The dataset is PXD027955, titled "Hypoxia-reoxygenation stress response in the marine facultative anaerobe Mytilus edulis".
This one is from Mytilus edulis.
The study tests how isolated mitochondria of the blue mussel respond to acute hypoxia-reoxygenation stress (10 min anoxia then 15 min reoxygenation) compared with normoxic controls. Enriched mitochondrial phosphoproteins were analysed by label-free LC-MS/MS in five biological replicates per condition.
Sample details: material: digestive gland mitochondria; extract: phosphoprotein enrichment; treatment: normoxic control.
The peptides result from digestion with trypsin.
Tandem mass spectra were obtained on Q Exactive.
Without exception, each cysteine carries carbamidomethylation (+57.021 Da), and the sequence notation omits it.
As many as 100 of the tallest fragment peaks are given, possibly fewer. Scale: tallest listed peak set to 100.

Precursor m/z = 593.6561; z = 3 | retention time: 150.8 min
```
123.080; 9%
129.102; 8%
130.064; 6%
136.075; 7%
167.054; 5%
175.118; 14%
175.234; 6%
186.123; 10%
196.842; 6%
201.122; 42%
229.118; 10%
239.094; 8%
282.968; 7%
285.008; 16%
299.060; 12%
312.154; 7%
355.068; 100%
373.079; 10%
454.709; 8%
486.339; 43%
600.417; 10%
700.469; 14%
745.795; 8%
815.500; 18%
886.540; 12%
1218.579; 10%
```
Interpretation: DLDTLSTFADTLVVIR - 90%
Modifications: none | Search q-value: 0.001 | Stretches of unproven order: D1-L2, D3-F8, T11-L12, V13-I15
Identified fragments: {"y1": 175.118, "y4": 486.339, "y6": 700.469, "y7": 815.500, "y8": 886.540, "b2": 229.118, "a2": 201.122}